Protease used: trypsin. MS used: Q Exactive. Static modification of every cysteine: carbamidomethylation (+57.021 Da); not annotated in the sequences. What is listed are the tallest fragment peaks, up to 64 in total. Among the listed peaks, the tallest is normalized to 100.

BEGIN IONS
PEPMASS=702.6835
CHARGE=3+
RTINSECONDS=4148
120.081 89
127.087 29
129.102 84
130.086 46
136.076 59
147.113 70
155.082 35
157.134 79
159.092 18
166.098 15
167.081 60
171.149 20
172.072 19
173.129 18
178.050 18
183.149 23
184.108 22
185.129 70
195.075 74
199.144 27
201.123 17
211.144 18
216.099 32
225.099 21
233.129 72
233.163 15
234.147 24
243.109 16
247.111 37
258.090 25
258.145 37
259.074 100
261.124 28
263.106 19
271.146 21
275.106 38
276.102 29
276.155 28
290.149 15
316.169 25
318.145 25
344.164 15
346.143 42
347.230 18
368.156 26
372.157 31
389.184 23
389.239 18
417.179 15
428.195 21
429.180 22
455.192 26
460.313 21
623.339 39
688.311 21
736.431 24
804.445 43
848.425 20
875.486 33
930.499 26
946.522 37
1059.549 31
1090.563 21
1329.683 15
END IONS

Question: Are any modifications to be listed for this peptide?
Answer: Yes, record oxidation on M2.

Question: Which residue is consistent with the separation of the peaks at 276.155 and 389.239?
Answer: The gap equals 113.084 and corresponds to leucine or isoleucine (L/I), which has a residue mass of 113.084.

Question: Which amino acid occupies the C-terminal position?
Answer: K, lysine.

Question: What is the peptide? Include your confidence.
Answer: QM(ox)LGPYAGNVEGHLSFLEK (firm)

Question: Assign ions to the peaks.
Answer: 120.081 immonium F, 129.102 y1-H2O, 130.086 y1-NH3, 136.076 immonium Y, 147.113 y1, 243.109 internal AGN, 258.090 b2-H2O, 258.145 y2-H2O, 259.074 b2-NH3, 276.102 b2, 276.155 y2, 318.145 internal M(ox)LG, 372.157 b3-NH3, 389.184 b3, 389.239 y3, 428.195 b4-H2O, 429.180 b4-NH3, 623.339 y5, 688.311 b6-H2O, 736.431 y6, 930.499 y8, 1059.549 y9, 1329.683 y12